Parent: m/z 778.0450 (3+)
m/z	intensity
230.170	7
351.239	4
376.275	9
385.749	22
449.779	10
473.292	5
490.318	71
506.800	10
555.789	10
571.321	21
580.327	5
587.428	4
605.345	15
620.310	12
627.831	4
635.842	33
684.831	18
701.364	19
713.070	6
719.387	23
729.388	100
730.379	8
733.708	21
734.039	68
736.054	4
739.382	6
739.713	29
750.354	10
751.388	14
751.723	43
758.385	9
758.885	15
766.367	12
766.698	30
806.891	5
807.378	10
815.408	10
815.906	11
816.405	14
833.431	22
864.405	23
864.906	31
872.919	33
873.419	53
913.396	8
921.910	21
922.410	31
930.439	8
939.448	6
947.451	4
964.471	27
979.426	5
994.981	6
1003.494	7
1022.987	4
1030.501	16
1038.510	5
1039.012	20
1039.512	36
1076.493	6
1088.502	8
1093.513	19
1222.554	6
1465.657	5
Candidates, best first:
1. [TMT6plex]-K[TMT6plex]NS[Phospho]QNEEMNNDNK[TMT6plex]	0.99
Monoisotopic mass: 2331.1135 Da
Error: -0.1 ppm
Matched intensity: 49%
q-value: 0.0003
Source protein: RNA-binding protein, putative (PF3D7_0716000, Q8IBU0)
Position in protein: 88-100
Taxon: Plasmodium falciparum
Precursor neutral mass: 2331.113 Da
Peak identities:
ion	m/z
y1	376.275
y2	490.318
y3	605.345
y4	719.387
y5	833.431
y6	964.471
y7	1093.513
y8	1222.554
b1	587.428
b2^2	351.239
b5^2	555.789
b6^2	620.310
b7^2	684.831
b8^2	750.354
b9^2	807.378
b11^2	921.910
y2-NH3	473.292
y5-NH3	816.405
y6-NH3	947.451
y7-NH3	1076.493
b3-H3PO4^2	385.749
b4-H3PO4^2	449.779
b5-H3PO4^2	506.800
b6-H3PO4^2	571.321
b7-H3PO4^2	635.842
b9-H3PO4^2	758.385
b11-H3PO4^2	872.919
b11-NH3^2	913.396
whole tag	230.170
b9-H3PO4^2 13C	758.885
b11-H3PO4^2 13C	873.419
b11^2 13C	922.410

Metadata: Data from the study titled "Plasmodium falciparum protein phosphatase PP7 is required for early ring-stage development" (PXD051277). Biological source: Plasmodium falciparum 3D7. Conditions of this sample: strain: 3D7 DiCre PP7-HA:loxP; material: schizonts (saponin-lysed parasite pellet); medium: RPMI 1640 with Albumax II in human erythrocytes; extract: SMOAC phosphopeptide enrichment, basic reversed-phase fractionation; tmt channels: vehicle (DMSO) vs rapamycin-induced PP7 disruption, 5 each; fraction: fraction 4. The protease here was trypsin. The instrument was Orbitrap Eclipse, and the fragmentation method was CID.